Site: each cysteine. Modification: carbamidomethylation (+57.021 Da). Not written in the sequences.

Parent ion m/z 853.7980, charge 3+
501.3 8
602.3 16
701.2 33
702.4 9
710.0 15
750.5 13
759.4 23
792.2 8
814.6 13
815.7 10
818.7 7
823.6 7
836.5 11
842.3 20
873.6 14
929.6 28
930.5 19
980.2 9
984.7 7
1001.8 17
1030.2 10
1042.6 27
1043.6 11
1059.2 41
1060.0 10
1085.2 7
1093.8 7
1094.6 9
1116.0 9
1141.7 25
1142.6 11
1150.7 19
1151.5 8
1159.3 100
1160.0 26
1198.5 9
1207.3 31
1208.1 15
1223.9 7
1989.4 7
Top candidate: IESIDSNESTDKVVIDLVTQLLK (confidence 99%)
PTMs: none
Elemental formula: C111H191N27O41
Calculated mass: 2558.3691 Da
Mass error: +1.2 ppm
Cleavages seen: 14 of 22
Residues whose order the peaks leave open: I1-E2, S6-E8, S9-V13, L17-V18
Matched peaks:
501.3,y4
602.3,y5
710.0,b13 2+
750.5,b14-H2O 2+
759.4,b14 2+ or b7
814.6,y7
836.5,y15 2+
873.6,b16 2+
929.6,y8
930.5,y8 iso1
1001.8,y18 2+
1030.2,b19 2+
1042.6,y9
1043.6,y9 iso1
1059.2,y19 2+
1085.2,b20-H2O 2+
1093.8,b20 2+
1116.0,y20 2+
1141.7,y10
1142.6,y10 iso1
1150.7,b21 2+
1159.3,y21 2+
1198.5,b22-H2O 2+ or b22-NH3 2+
1207.3,b22 2+

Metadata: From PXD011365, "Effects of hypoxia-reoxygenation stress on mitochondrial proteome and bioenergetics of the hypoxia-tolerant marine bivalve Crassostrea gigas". Organism: Magallana gigas. Sample details: material: gill mitochondria; extract: phosphoprotein-enriched mitochondrial proteins. The peptides come from proteins digested with trypsin. Expect fragment mass errors of up to 0.5 m/z.